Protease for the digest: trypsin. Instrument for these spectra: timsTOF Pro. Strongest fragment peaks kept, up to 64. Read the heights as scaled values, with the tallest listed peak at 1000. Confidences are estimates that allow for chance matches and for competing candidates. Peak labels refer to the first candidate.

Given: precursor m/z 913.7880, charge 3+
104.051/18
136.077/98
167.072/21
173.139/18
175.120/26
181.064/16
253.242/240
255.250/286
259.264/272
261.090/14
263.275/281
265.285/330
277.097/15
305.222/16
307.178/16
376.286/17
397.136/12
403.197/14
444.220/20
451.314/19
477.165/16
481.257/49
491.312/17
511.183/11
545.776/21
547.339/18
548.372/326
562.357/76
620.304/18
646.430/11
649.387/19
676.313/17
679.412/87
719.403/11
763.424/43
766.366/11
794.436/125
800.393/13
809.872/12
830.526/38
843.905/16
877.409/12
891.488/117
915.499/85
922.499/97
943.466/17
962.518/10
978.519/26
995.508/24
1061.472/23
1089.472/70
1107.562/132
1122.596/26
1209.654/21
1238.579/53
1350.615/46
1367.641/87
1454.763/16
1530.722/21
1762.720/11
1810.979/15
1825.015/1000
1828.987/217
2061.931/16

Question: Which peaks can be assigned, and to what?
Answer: 104.05 = M immonium; 136.08 = Y immonium; 451.31 = y1; 477.17 = int. SEME; 491.31 = b2; 511.18 = int. MEYS; 548.37 = y2; 562.36 = b3; 649.39 = b4; 679.41 = y3; 763.42 = b5; 794.44 = y4; 891.49 = b6; 922.50 = y5; 978.52 = b7; 1107.56 = b8; 1122.60 = y7; 1209.65 = y8; 1238.58 = b9; 1350.62 = b10-NH3; 1367.64 = b10; 1530.72 = b11

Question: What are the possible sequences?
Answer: (tmtpro)-SVASNQSEMEYSSLQDMPK(tmtpro) (0.99)

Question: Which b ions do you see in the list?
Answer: b2, b3, b4, b5, b6, b7, b8, b9, b10 and b11.

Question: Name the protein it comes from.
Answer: Cell cycle and apoptosis regulator protein 2 isoform X2 (Ccar2, A0A9J7F066), residues 712 to 730; number of other genes with the same peptide: 1.